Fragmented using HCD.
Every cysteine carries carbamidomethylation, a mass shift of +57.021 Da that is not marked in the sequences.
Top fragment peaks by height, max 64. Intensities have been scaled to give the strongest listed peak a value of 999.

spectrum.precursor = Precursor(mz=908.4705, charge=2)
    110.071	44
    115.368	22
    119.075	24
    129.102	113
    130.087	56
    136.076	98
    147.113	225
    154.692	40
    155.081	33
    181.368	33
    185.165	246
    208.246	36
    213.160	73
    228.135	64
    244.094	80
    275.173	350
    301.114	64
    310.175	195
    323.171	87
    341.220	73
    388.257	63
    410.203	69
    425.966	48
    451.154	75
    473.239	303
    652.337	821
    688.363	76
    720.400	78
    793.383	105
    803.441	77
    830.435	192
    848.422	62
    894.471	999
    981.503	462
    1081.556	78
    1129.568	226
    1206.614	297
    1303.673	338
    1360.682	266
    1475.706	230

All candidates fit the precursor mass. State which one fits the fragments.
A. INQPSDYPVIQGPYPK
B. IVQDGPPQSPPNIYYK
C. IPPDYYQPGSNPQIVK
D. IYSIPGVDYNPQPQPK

Choose B, IVQDGPPQSPPNIYYK.

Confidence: 99%
Ions assigned: y1-H2O+ at 129.10 | y1-NH3+ at 130.09 | Imm-Y at 136.08 | y1+ at 147.11 | int(GP) at 155.08 | a2+ at 185.17 | b2+ at 213.16 | int(VQ) at 228.14 | int(QD) at 244.09 | int(QDG) at 301.11 | y2+ at 310.18 | int(PPQ) at 323.17 | b3+ at 341.22 | int(PPQS) at 410.20 | y3+ at 473.24 | y11++ at 652.34 | y14-H2O++ at 793.38 | y7+ at 894.47 | y8+ at 981.50 | y10+ at 1206.61 | y11+ at 1303.67 | y12+ at 1360.68 | y13+ at 1475.71